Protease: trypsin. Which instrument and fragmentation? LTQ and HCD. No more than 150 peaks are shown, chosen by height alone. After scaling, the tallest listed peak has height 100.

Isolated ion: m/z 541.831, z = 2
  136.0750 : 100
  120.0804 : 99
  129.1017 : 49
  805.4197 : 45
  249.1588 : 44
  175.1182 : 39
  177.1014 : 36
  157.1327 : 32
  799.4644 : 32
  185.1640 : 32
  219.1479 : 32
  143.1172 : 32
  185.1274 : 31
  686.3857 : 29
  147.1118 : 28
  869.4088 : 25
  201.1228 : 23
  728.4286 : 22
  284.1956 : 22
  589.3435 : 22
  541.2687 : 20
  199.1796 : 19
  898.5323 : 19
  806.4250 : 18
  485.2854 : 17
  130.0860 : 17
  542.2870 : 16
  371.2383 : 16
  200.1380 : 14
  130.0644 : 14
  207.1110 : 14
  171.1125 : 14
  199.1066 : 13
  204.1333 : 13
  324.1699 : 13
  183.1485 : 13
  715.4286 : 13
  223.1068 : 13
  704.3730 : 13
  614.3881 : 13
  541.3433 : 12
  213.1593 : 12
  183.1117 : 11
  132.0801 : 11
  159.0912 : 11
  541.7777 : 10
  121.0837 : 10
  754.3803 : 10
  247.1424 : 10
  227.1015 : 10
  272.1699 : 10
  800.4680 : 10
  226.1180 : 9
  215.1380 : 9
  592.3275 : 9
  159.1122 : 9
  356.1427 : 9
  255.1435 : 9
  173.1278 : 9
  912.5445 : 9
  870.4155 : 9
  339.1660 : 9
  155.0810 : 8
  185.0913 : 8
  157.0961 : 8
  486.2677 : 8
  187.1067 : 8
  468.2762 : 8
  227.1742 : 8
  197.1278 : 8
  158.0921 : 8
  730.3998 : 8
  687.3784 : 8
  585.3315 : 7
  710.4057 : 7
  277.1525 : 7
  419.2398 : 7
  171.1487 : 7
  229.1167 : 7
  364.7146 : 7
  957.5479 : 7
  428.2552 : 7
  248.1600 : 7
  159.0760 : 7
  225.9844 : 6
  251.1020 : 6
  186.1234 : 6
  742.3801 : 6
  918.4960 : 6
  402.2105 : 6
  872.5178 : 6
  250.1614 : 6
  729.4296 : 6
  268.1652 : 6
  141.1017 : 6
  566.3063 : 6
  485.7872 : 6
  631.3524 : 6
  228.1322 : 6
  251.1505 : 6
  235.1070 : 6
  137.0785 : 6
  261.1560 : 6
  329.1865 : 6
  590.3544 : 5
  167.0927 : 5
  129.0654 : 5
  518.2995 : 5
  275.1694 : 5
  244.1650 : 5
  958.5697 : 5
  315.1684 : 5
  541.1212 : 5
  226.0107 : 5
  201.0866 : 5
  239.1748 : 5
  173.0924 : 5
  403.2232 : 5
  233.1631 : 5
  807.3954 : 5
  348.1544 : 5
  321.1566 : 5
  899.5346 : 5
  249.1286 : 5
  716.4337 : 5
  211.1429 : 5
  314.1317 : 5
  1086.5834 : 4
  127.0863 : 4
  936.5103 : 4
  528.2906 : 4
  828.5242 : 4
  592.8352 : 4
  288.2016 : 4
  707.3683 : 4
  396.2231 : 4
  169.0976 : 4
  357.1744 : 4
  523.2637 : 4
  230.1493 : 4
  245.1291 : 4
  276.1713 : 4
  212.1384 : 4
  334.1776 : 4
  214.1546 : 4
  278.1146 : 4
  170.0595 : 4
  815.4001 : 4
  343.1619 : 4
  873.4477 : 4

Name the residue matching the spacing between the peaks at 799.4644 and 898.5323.
The residue matching the gap of 99.0679 is valine (V), residue mass 99.0684.

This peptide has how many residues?
Number of residues: 10.

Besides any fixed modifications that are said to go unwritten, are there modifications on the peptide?
No, there is none to report.

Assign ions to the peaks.
m/z 175.12: y1
m/z 272.17: y2
m/z 371.24: y3
m/z 486.27: y4
m/z 585.33: y5
m/z 686.39: y6
m/z 799.46: y7
m/z 898.53: y8
m/z 185.13: b2
m/z 284.20: b3
m/z 158.09: y1-NH3
m/z 255.14: y2-NH3
m/z 157.13: a2
m/z 800.47: y7 13C
m/z 899.53: y8 13C

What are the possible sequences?
  AIVLTVDVPR - 0.99

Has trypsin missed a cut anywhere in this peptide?
Count: 0.

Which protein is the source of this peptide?
Peroxisomal (S)-2-hydroxyacid oxidase GLO4 (GLO4, Q9LJH5), residues 152 to 161 (shared; other genes: 9).